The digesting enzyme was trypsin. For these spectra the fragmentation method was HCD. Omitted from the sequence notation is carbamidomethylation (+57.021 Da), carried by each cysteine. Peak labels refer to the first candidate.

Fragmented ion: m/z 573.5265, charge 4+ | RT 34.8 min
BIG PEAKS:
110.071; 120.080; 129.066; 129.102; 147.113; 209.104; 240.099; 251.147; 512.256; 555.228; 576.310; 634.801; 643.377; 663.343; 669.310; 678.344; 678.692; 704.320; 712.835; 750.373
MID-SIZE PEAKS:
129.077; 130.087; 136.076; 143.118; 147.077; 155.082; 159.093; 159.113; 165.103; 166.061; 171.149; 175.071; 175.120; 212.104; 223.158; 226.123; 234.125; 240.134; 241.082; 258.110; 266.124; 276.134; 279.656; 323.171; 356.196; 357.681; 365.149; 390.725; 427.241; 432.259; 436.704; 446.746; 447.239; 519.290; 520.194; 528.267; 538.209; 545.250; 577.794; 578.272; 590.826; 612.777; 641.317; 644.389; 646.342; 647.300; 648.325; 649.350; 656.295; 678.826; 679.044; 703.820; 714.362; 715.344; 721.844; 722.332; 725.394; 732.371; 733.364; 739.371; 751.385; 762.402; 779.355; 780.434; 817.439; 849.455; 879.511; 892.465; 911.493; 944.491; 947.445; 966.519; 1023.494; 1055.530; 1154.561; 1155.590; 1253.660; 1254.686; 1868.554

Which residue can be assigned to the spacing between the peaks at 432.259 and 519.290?
The interval measures 87.031 and matches serine (S), residue mass 87.032.

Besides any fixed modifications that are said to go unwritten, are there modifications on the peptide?
No, nothing to report.

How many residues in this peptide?
A total of 21 residues.

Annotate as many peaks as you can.
750.373 -> y8, 110.071 -> immonium H, 576.310 -> y6, 663.343 -> y7, 512.256 -> b8^2, 634.801 -> b10^2, 251.147 -> b2, 669.310 -> b11-18^2, 712.835 -> b12-18^2, 545.250 -> internal REQM, 175.120 -> y1, 519.290 -> y5, 732.371 -> y8-18, 1023.494 -> b8, 432.259 -> y4, 721.844 -> b12^2, 849.455 -> y9, 1154.561 -> b9, 323.171 -> y7-18^2, 892.465 -> b7, 520.194 -> internal EQMM, 223.158 -> a2, 279.656 -> y6-18^2, 240.134 -> b4^2

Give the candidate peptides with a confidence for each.
#1 IHDLREQMMNSSVSSGSGSLR	99%

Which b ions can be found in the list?
b2, b4, b7, b8, b9, b10 and b12.

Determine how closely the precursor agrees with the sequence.
Computed m/z 573.5271, giving -1.1 ppm error.

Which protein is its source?
Disks large homolog 1 (Dlg1, Q811D0, Mus musculus), residues 557 to 577.